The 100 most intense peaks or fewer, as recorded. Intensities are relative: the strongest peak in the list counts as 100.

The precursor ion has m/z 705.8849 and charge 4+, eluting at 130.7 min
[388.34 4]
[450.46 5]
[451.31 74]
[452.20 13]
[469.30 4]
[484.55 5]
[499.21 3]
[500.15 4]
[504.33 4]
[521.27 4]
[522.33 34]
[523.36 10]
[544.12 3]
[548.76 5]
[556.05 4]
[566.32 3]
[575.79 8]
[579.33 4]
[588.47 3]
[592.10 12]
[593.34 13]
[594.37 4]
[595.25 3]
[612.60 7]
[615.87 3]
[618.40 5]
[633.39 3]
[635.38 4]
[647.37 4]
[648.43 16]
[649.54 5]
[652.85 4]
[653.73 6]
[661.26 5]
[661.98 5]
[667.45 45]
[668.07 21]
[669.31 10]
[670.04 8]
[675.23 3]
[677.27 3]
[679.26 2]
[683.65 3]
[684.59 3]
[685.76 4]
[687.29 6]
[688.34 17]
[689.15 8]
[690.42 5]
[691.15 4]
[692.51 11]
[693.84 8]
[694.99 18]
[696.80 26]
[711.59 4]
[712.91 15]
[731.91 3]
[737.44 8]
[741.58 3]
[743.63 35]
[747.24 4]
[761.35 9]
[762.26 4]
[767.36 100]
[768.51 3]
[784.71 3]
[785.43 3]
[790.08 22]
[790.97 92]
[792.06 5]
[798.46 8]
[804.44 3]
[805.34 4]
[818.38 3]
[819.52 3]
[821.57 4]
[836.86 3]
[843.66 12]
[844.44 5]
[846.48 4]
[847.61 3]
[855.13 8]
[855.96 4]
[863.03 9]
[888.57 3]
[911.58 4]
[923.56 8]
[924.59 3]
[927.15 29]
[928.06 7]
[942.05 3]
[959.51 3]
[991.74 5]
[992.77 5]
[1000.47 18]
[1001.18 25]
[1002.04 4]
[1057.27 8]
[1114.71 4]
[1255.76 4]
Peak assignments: y1 (451.31); y1 iso1 (452.20); y2 (522.33); y2 iso1 (523.36); b8++ (592.10); y3 (593.34); y3 iso1 (594.37); b9++ (648.43); b10++ (712.91); b12++ (798.46); y5 (821.57); b13++ (863.03); y14++ or b14++ (927.15); b15++ (1000.47)
ID: (+304.21)-LGEHNIDVLEGNEQFIN(+0.98)AAK(+304.21)
Confidence: low, 50%
Alternatives: (+304.21)-LGEHNIDVLEGNEQFINAAK(+304.21) isolated at M+1, low, 45%
Protein match: Trypsin (P00761)
Location: 58-77
Measured neutral mass: 2819.510 Da

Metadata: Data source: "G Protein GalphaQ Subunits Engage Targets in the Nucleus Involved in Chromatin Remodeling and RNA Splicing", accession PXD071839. Source organism: Homo sapiens. Sample details: strain: HEK293A; material: cells; extract: streptavidin pulldown of biotinylated proteins; multiplexed conditions: Galphaq(Q209L)-TurboID, Galphaq(wild type)-TurboID, TurboID-CaaX control. Enzymatic digestion was performed using trypsin. Fragmentation was carried out by CID, with Orbitrap Fusion as the instrument. The fragment scans are low resolution (about ±0.5 m/z).